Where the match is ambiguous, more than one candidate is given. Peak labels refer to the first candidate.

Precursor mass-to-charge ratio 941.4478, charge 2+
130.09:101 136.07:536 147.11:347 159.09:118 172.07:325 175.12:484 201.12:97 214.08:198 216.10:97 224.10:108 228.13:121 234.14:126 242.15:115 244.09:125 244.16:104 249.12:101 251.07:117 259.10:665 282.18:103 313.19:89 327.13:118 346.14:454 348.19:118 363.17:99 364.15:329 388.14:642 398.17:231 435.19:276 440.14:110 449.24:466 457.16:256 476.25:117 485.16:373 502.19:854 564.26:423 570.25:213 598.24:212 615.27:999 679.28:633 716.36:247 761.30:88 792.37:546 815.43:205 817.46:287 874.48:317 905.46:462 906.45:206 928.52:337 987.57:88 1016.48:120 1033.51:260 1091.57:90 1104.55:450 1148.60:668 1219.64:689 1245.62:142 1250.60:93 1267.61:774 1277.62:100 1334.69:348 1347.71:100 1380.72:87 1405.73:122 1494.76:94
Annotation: 615.27 is b5, 502.19 is b4, 1267.61 is y11, 259.10 is b2, 388.14 is b3, 679.28 is y6, 792.37 is y7, 136.07 is immonium Y, 449.24 is y4, 905.46 is y8, 1104.55 is y10, 564.26 is y5, 485.16 is b4-NH3, 147.11 is y1, 1033.51 is y9, 598.24 is b5-NH3, 234.14 is y2, 244.09 is int(NE), 228.13 is int(NI), 1016.48 is y9-NH3, 348.19 is y3, 476.25 is int(IYAQ), 242.15 is int(QI), 130.09 is y1-NH3, 363.17 is int(YAQ), 216.10 is int(TN), 1494.76 is y13, 1250.60 is y11-NH3, 313.19 is int(AQI), 761.30 is b6-NH3, 1380.72 is y12
Possible sequences:
1. [+57.0215]-SNENIYAQIIDDTNSK (low)
Measured neutral mass: 1880.881 Da

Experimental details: This one is from Phaeodactylum tricornutum. Digest: trypsin. These spectra were measured on Q Exactive Plus.